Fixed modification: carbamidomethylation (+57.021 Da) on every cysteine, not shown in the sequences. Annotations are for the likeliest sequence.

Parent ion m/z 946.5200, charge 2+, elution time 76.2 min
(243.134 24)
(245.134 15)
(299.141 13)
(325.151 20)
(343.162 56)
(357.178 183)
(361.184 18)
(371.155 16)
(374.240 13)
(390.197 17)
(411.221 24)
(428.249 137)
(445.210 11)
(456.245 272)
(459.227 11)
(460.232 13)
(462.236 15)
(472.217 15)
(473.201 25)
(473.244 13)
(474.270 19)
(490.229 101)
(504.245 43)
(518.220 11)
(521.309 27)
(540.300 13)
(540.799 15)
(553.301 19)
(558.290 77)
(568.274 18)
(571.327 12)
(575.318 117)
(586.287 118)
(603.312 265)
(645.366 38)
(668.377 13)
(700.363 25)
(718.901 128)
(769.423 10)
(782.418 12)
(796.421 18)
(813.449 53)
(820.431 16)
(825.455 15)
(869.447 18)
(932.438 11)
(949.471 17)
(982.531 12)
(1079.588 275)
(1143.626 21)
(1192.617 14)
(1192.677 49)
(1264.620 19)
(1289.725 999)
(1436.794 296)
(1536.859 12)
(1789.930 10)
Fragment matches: 243.134 b2, 325.151 internal-ENV-H2O, 343.162 internal-ENV, 357.178 b3, 361.184 internal-NVF, 374.240 y3, 428.249 a4, 456.245 b4, 462.236 internal-LSNF, 490.229 internal-ENVF, 521.309 y4, 540.300 y9^2+, 540.799 y9^2+ 13C, 575.318 a5, 586.287 b5-NH3, 603.312 b5, 645.366 y11^2+, 668.377 y5, 700.363 b6, 718.901 y12^2+, 782.418 y6, 796.421 b7-NH3, 813.449 b7, 825.455 y14^2+, 869.447 y7, 982.531 y8, 1079.588 y9, 1192.677 y10, 1289.725 y11, 1436.794 y12
Top candidate: IENVFPLPLSNFFQVK
Confidence in the match: 0.99
Alternatives: none
Modifications: none
Chemical formula: C92H138N20O23
Calculated mass: 1891.0244 Da
Error: +0.6 ppm
Explained intensity: 87%
Cleavages seen: 12 of 15
Observed mass: 1891.025 Da

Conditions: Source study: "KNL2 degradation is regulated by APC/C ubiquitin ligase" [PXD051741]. Species of origin: Arabidopsis thaliana. GS-tagged KNL2 was affinity-purified on IgG magnetic beads from PSB-D cell extracts, separated by SDS-PAGE, and the gel lanes were sliced and digested in-gel with trypsin. Peptides were run on a C18 nanoLC coupled to a maXis plus UHR-QTOF with DDA and CID. The sample: extract: IgG bead affinity purification, in-gel tryptic digest. The protease here was trypsin. Measurements were performed with maXis as the instrument.